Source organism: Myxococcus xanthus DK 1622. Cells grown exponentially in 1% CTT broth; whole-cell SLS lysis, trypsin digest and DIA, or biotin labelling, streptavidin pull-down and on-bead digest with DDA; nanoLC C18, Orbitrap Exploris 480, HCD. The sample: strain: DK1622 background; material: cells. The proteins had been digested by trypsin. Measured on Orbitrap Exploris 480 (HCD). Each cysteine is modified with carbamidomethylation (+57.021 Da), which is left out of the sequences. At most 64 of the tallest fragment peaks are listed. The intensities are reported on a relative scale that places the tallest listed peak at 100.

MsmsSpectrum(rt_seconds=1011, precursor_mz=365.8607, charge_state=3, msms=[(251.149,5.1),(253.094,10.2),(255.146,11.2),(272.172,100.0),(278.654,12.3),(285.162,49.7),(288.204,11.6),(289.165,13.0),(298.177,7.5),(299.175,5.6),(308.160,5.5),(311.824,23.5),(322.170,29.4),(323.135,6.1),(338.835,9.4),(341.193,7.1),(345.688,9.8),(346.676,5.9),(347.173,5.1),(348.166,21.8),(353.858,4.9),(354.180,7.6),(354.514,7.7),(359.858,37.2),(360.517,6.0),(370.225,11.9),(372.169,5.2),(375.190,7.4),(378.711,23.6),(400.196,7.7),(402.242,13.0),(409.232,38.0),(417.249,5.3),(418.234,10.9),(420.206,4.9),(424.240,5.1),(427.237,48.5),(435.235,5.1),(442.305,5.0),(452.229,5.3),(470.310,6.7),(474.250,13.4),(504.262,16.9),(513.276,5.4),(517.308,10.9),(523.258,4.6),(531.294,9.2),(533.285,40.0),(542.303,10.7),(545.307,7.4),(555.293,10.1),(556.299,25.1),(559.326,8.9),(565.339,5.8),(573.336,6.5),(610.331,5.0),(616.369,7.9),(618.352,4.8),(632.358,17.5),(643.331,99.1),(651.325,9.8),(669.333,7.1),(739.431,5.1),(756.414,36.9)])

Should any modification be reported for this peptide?
Negative.

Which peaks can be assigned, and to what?
- 255.146: y2-NH3
- 272.172: y2
- 278.654: y4++
- 285.162: y7+++
- 298.177: internal-PLS
- 322.170: y5++
- 323.135: b3-NH3
- 359.858: precursor-H2O+++
- 372.169: internal-SFH
- 378.711: y6++
- 409.232: y3
- 418.234: y7-H2O++
- 427.237: y7++
- 435.235: b4-H2O
- 452.229: b8-H2O++
- 556.299: y4
- 643.331: y5
- 669.333: b6-H2O
- 756.414: y6

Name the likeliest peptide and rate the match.
QNPLSFHPR
Certainty: 99%
Other contenders: nothing close